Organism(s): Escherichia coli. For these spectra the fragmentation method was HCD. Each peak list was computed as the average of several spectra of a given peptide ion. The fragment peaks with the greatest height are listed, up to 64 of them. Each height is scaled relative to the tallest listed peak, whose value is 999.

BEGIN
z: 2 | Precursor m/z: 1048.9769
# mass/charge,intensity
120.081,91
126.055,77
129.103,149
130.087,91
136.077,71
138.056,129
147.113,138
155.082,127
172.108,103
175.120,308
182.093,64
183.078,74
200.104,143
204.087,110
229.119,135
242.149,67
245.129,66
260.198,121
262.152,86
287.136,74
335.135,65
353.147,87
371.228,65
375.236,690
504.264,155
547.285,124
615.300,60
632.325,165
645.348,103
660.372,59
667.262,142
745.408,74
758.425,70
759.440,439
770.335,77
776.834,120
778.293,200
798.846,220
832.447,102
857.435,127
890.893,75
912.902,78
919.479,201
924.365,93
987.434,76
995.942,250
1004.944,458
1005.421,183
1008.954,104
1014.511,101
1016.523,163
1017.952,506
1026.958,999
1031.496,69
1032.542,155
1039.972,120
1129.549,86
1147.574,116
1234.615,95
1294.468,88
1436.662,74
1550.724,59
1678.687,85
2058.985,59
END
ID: QASTGTN[Deamidated]SDSDLSSIQDEIK, probability 99%
Modifications: deamidation on N7
Monoisotopic mass: 2095.9393 Da
Residues whose order the peaks leave open: Q1-A2, T4-N7, S8-D9, D17-E18
Ion assignments: 129.103 [y1-H2O], 130.087 [y1-NH3], 147.113 [y1], 172.108 [a2], 182.093 [b2-H2O], 183.078 [b2-NH3], 200.104 [b2], 260.198 [y2], 287.136 [b3], 371.228 [y3-H2O], 504.264 [y4], 615.300 [y5-NH3], 632.325 [y5], 745.408 [y6], 832.447 [y7], 919.479 [y8], 1032.542 [y9], 1039.972 [prec-H2O^2], 1129.549 [y10-H2O], 1147.574 [y10], 1234.615 [y11], 1436.662 [y13]